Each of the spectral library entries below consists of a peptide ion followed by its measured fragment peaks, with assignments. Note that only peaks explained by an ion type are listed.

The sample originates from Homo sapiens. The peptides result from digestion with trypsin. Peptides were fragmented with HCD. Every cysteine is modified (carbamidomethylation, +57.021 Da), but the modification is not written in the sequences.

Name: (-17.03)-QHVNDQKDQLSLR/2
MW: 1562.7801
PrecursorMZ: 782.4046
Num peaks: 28
175.1199 221 y1
221.1048 224 a2
249.0994 999 b2
288.2051 88 y2
320.1731 82 a3
348.1678 345 b3
375.2369 242 y3
434.2163 40 a4
462.2078 207 b4
488.3223 102 y4
577.2386 516 b5
608.8201 186 y10 2+
616.3828 407 y5
658.3545 167 y11 2+
688.2792 44 b6-NH3
705.2952 164 b6
731.4071 384 y6
773.3911 188 p-H2O 2+
773.8917 582 p-NH3 2+
833.4009 40 b7
859.5017 235 y7
948.4215 185 b8
970.5433 92 y8-NH3
987.5639 541 y8
1102.5858 272 y9
1199.6088 187 y10-NH3
1216.6249 370 y10
1389.6713 49 b12
Confidence: 0.99